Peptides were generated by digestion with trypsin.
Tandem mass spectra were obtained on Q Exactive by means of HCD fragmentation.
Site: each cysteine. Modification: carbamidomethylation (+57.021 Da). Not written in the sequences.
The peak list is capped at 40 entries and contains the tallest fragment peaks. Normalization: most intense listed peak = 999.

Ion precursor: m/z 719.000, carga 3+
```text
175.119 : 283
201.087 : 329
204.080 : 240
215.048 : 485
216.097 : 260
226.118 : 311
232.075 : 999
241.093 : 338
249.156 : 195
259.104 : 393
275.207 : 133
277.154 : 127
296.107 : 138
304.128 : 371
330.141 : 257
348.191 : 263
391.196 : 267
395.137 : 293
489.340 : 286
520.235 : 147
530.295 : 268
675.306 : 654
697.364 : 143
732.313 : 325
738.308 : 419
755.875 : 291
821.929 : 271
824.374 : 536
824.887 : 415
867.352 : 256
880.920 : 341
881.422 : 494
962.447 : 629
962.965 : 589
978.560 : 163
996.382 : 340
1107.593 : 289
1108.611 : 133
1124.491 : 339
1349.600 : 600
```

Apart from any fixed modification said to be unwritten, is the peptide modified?
No modification to report.

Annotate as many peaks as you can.
175.119 -> y(1) | 204.080 -> a(2) | 226.118 -> internal PQ | 232.075 -> b(2) | 277.154 -> internal YL | 348.191 -> internal YLA | 391.196 -> y(3) | 395.137 -> b(3) | 520.235 -> y(4) | 675.306 -> y(11)^2 | 732.313 -> y(12)^2 | 738.308 -> y(6) | 824.374 -> y(14)^2 | 867.352 -> y(7) | 880.920 -> y(15)^2 | 881.422 -> y(15)^2 13C | 962.447 -> y(16)^2 | 996.382 -> y(8) | 1124.491 -> y(9) | 1349.600 -> y(11)

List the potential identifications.
ACYLALNPQKEESMESER, probability 0.99

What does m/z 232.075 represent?
At m/z 232.075 the ion is b(2), which denotes the first 2 residues (AC), charge 1+.

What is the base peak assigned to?
The ion observed at m/z 232.075 is b(2). It represents the first 2 residues (AC), charge 1+.

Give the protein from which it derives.
Beta-centractin (NEMVEDRAFT_v1g159077, A7RID7), residues 221 to 238.